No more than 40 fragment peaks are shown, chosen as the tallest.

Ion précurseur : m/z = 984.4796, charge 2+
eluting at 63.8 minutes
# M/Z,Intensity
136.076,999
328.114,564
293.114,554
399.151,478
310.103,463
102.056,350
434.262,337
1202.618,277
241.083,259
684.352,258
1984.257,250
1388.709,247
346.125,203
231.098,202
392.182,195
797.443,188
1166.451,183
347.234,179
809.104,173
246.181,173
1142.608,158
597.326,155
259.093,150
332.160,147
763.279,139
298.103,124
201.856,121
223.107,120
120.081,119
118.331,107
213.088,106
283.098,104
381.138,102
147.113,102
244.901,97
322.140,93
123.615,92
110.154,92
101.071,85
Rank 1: EESAYSVYEIISYSTVK (very high)
PTMs: none | Chemical formula: C89H134N18O32 | Calculated mass: 1966.9412 Da | Cleavages seen: 10 of 16 | Measured neutral mass: 1966.945 Da | Order taken from the database: A4-V7, Y8-I10
Peak annotations: 102.056 a1, 136.076 immonium Y, 147.113 y1, 231.098 a2, 241.083 b2-H2O, 246.181 y2, 259.093 b2, 293.114 internal YE, 322.140 internal SAY, 328.114 b3-H2O, 346.125 b3, 347.234 y3, 392.182 internal VYE, 399.151 b4-H2O, 434.262 y4, 597.326 y5, 684.352 y6, 797.443 y7, 1202.618 y10

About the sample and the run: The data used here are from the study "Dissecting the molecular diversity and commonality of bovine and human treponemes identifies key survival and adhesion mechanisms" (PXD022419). Recorded for this sample: organism: Treponema pedis; material: cell pellet. Digest: trypsin. MS/MS acquired on Q Exactive.